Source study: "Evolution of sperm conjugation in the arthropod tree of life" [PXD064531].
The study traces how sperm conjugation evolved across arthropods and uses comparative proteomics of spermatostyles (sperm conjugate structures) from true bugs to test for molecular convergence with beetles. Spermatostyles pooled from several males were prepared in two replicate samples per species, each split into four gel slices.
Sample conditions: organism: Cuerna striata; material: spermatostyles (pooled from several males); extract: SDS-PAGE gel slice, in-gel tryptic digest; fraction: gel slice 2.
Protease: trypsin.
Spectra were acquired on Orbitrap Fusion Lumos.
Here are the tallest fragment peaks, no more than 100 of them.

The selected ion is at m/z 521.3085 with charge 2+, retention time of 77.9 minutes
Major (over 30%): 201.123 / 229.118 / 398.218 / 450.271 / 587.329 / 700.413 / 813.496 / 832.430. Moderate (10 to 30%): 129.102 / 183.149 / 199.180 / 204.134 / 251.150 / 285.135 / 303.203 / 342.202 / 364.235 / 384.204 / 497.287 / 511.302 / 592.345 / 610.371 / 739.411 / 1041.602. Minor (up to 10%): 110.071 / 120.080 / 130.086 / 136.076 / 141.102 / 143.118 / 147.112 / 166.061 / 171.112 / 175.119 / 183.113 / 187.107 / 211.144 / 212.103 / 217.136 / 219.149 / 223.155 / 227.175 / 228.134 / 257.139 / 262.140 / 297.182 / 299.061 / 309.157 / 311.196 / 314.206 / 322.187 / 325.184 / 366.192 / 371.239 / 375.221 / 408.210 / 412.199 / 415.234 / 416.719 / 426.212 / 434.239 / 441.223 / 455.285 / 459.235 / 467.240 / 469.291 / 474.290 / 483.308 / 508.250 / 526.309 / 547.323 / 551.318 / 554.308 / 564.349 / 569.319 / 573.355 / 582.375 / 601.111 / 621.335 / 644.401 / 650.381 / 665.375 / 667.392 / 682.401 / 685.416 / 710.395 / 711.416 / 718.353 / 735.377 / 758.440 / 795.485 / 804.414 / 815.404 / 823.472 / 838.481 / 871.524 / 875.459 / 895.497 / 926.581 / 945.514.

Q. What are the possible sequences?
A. DLILHFVGK
Probability correct: 99%
Alternative assignments: none

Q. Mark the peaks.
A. 110.071 (immonium H) | 120.080 (immonium F) | 129.102 (y1-H2O) | 130.086 (y1-NH3) | 147.112 (y1) | 187.107 (y2-NH3) | 199.180 (int LI-CO) | 201.123 (a2) | 204.134 (y2) | 223.155 (int LH-CO) | 227.175 (int LI) | 229.118 (b2) | 251.150 (int LH) | 257.139 (int HF-CO) | 285.135 (int HF) | 303.203 (y3) | 314.206 (a3) | 342.202 (b3) | 364.235 (int ILH) | 384.204 (int HFV) | 398.218 (int LHF) | 441.223 (int HFVG) | 450.271 (y4) | 455.285 (b4) | 497.287 (int LHFV) | 511.302 (int ILHF) | 564.349 (a5) | 587.329 (y5) | 592.345 (b5) | 700.413 (y6) | 711.416 (a6) | 739.411 (b6) | 813.496 (y7) | 838.481 (b7) | 895.497 (b8) | 926.581 (y8) | 1041.602 (parent)
Apparently also in the isolation window: GLLNAVVIDK (2+), giving 171.112 (b2) | 262.140 (y2) | 375.221 (y3) | 474.290 (y4) | 644.401 (y6) | 758.440 (y7) | 871.524 (y8)